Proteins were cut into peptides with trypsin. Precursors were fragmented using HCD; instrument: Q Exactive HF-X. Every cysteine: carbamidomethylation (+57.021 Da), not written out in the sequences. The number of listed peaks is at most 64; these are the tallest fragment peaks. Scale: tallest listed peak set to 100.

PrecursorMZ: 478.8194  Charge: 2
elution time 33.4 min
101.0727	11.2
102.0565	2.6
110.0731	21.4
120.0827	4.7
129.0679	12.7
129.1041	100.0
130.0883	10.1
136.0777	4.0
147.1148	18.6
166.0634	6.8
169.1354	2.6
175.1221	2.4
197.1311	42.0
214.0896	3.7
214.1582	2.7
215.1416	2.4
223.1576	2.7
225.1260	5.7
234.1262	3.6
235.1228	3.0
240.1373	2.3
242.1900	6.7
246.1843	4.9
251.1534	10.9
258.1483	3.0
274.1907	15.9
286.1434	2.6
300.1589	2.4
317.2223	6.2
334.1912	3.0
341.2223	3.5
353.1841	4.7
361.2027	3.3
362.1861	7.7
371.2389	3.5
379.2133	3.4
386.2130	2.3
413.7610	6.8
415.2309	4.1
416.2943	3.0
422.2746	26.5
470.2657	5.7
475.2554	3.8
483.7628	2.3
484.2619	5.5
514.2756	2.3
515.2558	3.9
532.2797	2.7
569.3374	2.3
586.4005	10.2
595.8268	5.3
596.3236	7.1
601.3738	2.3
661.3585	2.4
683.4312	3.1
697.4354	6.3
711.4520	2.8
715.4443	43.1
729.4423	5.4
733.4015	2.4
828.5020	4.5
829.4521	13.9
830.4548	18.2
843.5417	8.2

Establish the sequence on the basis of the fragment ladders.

Neutral mass 955.624 Da (precursor m/z 478.8194, 2+).

From the C-terminus, the y series, with water plus one proton (19.018) as its origin:
y1 147.1148: +128.0970 = K
y2 246.1843: +99.0695 = V
y3 317.2223: +71.0380 = A
y4 416.2943: +99.0720 = V
y6 586.4005: +170.1062 = tentatively A + V, or G + L/I, order unknown
y7 715.4443: +129.0438 = E
y8 843.5417: +128.0974 = K
Beyond the last y ion, up to the whole peptide (MH+): 113.09 = L/I

The b series goes from the N-terminus, and its starting value is a proton (1.007):
b2 242.1900: +241.1827 = tentatively K + L/I, order unknown
b ion 711.4520: +469.2620 = an unresolved gap
Gap from the last b ion to MH+ - H2O: 227.17 = tentatively K + V, order unknown

So far the sequence reads LKE<gap 170.1062>VAVK, with masses in place of the unread parts. I and L are not distinguished.

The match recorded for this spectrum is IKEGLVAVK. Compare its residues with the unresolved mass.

170.1062 = GL (calculated 170.106)
The peptide's calculated mass is 955.607 Da.

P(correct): 0.99
Fragment ions:
mz,ion
102.06,imm E
129.10,y1-H2O
130.09,y1-NH3
147.11,y1
242.19,b2
246.18,y2
300.16,internal-EGL
317.22,y3
341.22,internal-GLVA
413.76,y8-NH3 2+
416.29,y4
422.27,y8 2+
586.40,y6
697.44,y7-H2O
711.45,b7
715.44,y7
843.54,y8